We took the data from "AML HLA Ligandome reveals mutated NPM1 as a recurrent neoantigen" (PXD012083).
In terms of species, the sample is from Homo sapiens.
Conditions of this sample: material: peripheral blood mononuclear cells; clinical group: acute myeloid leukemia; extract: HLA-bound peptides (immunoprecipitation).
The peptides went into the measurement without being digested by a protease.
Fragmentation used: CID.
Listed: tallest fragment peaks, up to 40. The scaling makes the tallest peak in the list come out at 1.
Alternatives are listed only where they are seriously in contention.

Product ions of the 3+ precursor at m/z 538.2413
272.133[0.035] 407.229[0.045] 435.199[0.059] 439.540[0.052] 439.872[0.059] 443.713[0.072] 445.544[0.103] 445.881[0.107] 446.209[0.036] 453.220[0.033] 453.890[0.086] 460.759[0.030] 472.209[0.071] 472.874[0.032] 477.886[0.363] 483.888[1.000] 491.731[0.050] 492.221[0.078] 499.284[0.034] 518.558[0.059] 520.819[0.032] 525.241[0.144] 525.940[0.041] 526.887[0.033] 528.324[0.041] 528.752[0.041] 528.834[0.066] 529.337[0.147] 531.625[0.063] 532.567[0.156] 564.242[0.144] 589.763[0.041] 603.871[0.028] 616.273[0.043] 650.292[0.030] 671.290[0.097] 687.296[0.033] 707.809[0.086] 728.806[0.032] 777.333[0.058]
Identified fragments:
mz,ion
532.57,parent-NH3+++
525.24,y7++
564.24,b4+
671.29,y9++
707.81,b10-NH3++
443.71,y6++
435.20,b3+
616.27,y4+
589.76,y8++
272.13,b2+
728.81,y10++
650.29,b9-NH3++
Sequence: RDYEYNRYRDY, probability 0.99
Modifications: none | Formula: C71H97N21O23 | Intensity explained: 25% | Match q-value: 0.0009 | From protein: Heterogeneous nuclear ribonucleoprotein U-like protein 2 (HNRNPUL2, Q1KMD3) | Observed mass: 1611.702 Da | Stretches of unproven order: N6-R7, Y8-Y11